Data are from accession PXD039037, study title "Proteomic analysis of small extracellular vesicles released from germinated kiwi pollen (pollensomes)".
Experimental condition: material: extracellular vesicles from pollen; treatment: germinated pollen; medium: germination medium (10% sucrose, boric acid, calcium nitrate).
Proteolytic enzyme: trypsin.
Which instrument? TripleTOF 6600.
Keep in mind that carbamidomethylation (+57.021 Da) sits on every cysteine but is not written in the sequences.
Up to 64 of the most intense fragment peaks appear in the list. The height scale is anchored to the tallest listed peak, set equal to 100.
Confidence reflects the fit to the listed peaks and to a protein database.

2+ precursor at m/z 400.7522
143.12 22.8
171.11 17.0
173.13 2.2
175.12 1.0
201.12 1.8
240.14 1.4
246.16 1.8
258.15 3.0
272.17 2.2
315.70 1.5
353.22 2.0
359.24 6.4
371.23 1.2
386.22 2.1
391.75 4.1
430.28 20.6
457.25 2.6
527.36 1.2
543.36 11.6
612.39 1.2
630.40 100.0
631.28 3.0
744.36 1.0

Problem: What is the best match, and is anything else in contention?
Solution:
1. AVSLAIAR [confident, 99%]

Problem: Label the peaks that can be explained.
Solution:
| m/z | ion |
|---|---|
| 630.40 | y6 |
| 143.12 | a2 |
| 430.28 | y4 |
| 171.11 | b2 |
| 543.36 | y5 |
| 359.24 | y3 |
| 391.75 | parent-H2O^2+ |
| 258.15 | b3 |
| 173.13 | int(SL-CO) |
| 353.22 | b4-H2O |
| 246.16 | y2 |
| 201.12 | int(SL) |
| 315.70 | y6^2+ |
| 240.14 | b3-H2O |
| 371.23 | b4 |
| 612.39 | y6-H2O |
| 175.12 | y1 |